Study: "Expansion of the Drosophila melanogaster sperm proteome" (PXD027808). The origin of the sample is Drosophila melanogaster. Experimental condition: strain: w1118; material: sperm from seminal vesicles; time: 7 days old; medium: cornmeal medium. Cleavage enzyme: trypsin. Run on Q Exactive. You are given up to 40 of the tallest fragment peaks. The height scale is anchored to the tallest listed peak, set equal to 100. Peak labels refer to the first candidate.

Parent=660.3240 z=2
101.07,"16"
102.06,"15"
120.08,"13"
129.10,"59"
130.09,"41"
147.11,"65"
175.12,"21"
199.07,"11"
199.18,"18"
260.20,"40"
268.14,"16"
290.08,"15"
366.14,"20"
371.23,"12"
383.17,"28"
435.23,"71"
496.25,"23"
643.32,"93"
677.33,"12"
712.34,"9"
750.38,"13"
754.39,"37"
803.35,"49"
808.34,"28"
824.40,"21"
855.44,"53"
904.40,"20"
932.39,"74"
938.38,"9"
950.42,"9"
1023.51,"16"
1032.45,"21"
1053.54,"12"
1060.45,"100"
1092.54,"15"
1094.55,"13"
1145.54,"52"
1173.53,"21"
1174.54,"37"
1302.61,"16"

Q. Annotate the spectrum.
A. 101.07: imm(Q) | 102.06: imm(E) | 120.08: imm(F) | 129.10: y1-H2O | 130.09: y1-NH3 | 147.11: y1 | 260.20: y2 | 268.14: b2 | 290.08: C(+57.02)E internal | 366.14: b3-NH3 | 371.23: y3-NH3 | 383.17: b3 | 496.25: b4 | 643.32: b5 | 677.33: y5 | 803.35: b6 | 824.40: y6 | 904.40: a7 | 932.39: b7 | 1032.45: a8 | 1060.45: b8 | 1145.54: a9 | 1173.53: b9

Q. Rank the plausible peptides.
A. {"(-17.03)-QRDLFC(+57.02)EQLK": "confident, 99%"}

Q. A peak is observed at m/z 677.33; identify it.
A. Peak m/z 677.33 -> y5: the last 5 residues (CEQLK), charge 1+.

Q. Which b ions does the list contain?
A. b2, b3, b4, b5, b6, b7, b8 and b9.